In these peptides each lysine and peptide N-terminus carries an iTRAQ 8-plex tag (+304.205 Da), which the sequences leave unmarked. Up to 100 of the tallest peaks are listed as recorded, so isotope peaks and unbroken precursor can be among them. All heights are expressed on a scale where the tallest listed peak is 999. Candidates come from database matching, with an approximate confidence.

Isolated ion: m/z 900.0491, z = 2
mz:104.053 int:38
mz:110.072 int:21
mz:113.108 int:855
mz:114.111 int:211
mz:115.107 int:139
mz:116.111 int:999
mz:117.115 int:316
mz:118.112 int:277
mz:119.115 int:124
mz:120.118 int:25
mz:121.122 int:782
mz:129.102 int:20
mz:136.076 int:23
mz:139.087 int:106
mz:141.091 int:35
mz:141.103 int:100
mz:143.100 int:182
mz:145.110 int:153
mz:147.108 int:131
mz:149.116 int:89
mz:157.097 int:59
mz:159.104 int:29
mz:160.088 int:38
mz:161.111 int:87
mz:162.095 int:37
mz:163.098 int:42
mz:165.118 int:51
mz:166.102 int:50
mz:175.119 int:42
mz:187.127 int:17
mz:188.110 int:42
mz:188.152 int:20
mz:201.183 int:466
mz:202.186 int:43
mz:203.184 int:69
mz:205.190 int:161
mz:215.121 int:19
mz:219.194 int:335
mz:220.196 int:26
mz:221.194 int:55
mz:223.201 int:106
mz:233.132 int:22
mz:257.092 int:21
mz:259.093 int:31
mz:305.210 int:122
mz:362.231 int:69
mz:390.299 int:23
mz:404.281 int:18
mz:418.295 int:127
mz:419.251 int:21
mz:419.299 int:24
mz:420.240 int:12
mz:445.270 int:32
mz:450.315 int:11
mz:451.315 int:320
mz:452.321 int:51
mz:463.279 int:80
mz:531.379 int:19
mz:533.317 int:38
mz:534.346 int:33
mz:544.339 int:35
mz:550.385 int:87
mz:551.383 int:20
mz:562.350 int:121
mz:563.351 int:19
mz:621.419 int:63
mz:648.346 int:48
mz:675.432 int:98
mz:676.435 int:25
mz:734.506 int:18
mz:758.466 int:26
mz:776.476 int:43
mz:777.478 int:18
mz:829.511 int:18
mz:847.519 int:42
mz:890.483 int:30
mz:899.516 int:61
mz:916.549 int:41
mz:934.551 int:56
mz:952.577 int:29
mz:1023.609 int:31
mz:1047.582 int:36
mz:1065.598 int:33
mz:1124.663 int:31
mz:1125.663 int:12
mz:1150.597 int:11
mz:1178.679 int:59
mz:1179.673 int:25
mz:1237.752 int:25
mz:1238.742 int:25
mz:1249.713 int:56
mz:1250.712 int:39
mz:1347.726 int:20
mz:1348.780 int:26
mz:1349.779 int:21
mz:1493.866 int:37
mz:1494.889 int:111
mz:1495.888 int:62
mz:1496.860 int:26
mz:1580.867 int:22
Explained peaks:
451.315  y(1)
550.385  y(2)
621.419  y(3)
734.506  y(4)
952.577  y(6)
1023.609  y(7)
1124.663  y(8)
1237.752  y(9)
362.231  b(1)
463.279  b(2)
562.350  b(3)
675.432  b(4)
776.476  b(5)
847.519  b(6)
934.551  b(7)
1065.598  b(8)
1178.679  b(9)
1249.713  b(10)
1348.780  b(11)
445.270  b(2)-H2O
544.339  b(3)-H2O
758.466  b(5)-H2O
829.511  b(6)-H2O
916.549  b(7)-H2O
1047.582  b(8)-H2O
534.346  a(3)
104.053  imm(M)
305.210  whole tag
113.108  reporter
114.111  reporter
115.107  reporter
116.111  reporter
117.115  reporter
118.112  reporter
119.115  reporter
120.118  reporter
121.122  reporter
452.321  y(1) 13C
551.383  y(2) 13C
563.351  b(3) 13C
676.435  b(4) 13C
777.478  b(5) 13C
1125.663  y(8) 13C
1179.673  b(9) 13C
1250.712  b(10) 13C
1349.779  b(11) 13C
Proposed peptide: GTVLTASMLAVK (confidence 0.99)
Modifications: only the fixed ones
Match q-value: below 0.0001
Source protein: N-acetylneuraminate-9-phosphate synthase (A0A3Q1FQH6)
Location: 304-315
Observed mass: 1798.084 Da
Residues whose order the peaks leave open: none

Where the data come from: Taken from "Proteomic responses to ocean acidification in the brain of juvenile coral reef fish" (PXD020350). Source species: Acanthochromis polyacanthus. Experimental condition: material: whole brain; time: juvenile, 5 weeks old; extract: protein, tryptic peptides, SCX fractionated; mixed channels: control and elevated CO2 (short-term, long-term, inter-generational) for sensitive and tolerant parental phenotypes. Digestion: trypsin. The spectra were recorded on Q Exactive HF.